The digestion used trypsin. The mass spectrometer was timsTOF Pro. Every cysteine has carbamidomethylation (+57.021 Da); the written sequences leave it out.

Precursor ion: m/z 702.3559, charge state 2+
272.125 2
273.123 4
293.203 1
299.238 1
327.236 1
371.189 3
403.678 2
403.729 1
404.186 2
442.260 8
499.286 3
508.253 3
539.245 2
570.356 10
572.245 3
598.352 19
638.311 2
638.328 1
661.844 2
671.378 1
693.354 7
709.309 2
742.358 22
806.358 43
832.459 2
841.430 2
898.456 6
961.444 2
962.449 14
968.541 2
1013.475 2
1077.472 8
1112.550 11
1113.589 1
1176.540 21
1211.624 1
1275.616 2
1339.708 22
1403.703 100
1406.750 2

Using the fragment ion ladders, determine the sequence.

With m/z 702.3559 and charge 2+, the precursor has a neutral mass of 1402.697 Da.

y ions, from the C-terminus, starting at water plus a proton (19.018):
y ion 572.245: +553.227 = an unassigned stretch
y ion 709.309: +137.064 = H
y ion 806.358: +97.049 = P
y ion 962.449: +156.091 = perhaps R, or G + V (order unknown)
y ion 1077.472: +115.023 = D
y ion 1176.540: +99.068 = V
y ion 1275.616: +99.076 = V
Step from the last y ion to MH+: 128.09 = K

b series from the N-terminal end, starting value H+ (1.007):
b ion 327.236: +326.229 = an unassigned stretch
b ion 442.260: +115.024 = D
b ion 499.286: +57.026 = G
b ion 598.352: +99.066 = V
b ion 832.459: +234.107 = perhaps A + Y, or F + S, or H + P (order unknown)
MH+ minus water minus the last b ion: 553.23 = an unassigned stretch

Putting the steps together: KVVDGVPH[553.227]. This is not a full sequence.

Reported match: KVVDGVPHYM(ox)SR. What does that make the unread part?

YM(ox)SR weighs 553.232, for the gap of 553.227.
Its calculated mass is 1402.703 Da, and the precursor gives 1402.697.

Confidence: near certain, 99%
Fragment matches: {"572.245": "y4", "709.309": "y5", "806.358": "y6", "403.678": "y6 2+", "962.449": "y8", "1077.472": "y9", "539.245": "y9 2+", "1176.540": "y10", "1275.616": "y11", "638.311": "y11 2+", "327.236": "b3", "442.260": "b4", "499.286": "b5", "598.352": "b6", "832.459": "b8", "742.358": "y6-CH4SO", "841.430": "y7-CH4SO", "1013.475": "y9-CH4SO", "299.238": "a3", "570.356": "a6", "693.354": "precursor-H2O 2+", "1403.703": "precursor", "272.125": "int VDG", "371.189": "int VVDG"}